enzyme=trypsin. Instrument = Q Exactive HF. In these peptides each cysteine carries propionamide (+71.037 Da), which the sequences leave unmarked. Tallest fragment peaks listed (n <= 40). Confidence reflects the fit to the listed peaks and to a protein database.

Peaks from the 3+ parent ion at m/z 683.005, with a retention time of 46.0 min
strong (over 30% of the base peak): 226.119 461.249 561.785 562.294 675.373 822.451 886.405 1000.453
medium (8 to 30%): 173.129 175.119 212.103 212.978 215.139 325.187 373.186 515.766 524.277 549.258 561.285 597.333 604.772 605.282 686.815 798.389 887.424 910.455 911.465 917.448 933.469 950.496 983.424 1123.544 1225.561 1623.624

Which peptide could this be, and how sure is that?
RPTEICDNPQFITGGATR (near certain)

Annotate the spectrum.
175.119 → y1
461.249 → y5
562.294 → y6
675.373 → y7
822.451 → y8
950.496 → y9
524.277 → y10²⁺
597.333 → b5
886.405 → b7
1000.453 → b8
549.258 → b9²⁺
1225.561 → b10
686.815 → b11²⁺
933.469 → y9-NH3
515.766 → y10-NH3²⁺
983.424 → b8-NH3
604.772 → b10-NH3²⁺
212.103 → int(NP)
215.139 → int(IT)
226.119 → int(PQ)
373.186 → int(PQF)

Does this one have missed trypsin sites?
Count: 0.

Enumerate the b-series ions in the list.
b5, b7, b8, b9, b10 and b11.

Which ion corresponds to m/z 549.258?
The peak at m/z 549.258 belongs to b9²⁺, i.e. the first 9 residues (RPTEICDNP), charge 2+.

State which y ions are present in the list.
y1, y5, y6, y7, y8, y9 and y10.